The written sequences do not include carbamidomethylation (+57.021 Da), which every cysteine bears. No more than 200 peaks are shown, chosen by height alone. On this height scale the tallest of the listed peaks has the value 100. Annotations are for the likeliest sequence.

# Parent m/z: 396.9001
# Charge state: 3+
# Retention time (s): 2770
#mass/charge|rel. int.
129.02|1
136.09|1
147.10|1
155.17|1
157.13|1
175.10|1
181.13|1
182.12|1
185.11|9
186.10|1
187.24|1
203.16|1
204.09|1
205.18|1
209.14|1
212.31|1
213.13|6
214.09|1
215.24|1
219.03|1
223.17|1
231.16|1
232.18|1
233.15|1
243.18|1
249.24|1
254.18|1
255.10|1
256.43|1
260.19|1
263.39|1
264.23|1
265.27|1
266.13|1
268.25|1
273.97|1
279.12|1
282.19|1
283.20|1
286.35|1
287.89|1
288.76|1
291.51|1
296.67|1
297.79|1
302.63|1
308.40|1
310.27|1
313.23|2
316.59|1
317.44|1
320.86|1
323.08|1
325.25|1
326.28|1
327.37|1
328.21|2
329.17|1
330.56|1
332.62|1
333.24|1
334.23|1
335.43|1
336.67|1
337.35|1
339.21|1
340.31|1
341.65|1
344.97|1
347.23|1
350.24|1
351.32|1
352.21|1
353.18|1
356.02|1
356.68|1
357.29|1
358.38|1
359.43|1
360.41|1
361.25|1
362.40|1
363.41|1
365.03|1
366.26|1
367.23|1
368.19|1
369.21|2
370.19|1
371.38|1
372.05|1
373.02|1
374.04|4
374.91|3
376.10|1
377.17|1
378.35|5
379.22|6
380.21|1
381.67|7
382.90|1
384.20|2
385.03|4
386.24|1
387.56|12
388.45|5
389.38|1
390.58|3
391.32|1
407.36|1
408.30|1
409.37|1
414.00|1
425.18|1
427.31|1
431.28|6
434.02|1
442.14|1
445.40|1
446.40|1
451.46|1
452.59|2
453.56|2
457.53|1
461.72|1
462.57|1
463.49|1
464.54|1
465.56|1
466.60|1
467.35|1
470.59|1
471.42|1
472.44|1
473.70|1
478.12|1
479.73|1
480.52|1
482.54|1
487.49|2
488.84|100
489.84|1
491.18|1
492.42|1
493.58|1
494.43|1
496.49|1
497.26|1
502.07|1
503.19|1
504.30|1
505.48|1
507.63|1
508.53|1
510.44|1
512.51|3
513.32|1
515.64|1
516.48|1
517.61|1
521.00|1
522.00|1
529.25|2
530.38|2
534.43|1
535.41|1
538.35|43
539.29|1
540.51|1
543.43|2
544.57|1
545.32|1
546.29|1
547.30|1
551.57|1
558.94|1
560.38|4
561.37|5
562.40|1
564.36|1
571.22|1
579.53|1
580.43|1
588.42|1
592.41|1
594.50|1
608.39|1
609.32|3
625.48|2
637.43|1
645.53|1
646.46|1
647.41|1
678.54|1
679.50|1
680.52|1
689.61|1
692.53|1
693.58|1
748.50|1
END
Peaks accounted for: 512.51 is y4, 313.23 is y5 2+, 381.67 is y6 2+, 431.28 is y7 2+, 488.84 is y8 2+, 538.35 is y9 2+, 213.13 is b2, 328.21 is b3, 185.11 is a2, 513.32 is y4 iso1
Peptide candidates: {"IVDVHISHLR": "firm, 99%"}
Formula: C53H89N17O14; Calculated mass: 1187.6775 Da; Share of listed intensity explained: 49%; Bonds covered: 6 of 9; Source protein: Alkaline phosphatase synthesis transcriptional regulatory protein (phoP, A0A0H3KGZ9); Residues: 196-205; Residues whose order the peaks leave open: S7-R10

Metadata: Sample origin: Staphylococcus aureus subsp. aureus str. Newman. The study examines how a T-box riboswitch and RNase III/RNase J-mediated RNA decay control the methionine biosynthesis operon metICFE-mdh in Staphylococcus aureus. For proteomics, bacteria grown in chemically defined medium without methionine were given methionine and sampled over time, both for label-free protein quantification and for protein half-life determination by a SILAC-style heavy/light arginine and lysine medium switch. Digestion was done with trypsin. Fragmentation method: CID. Fragment tolerance: 0.5 m/z.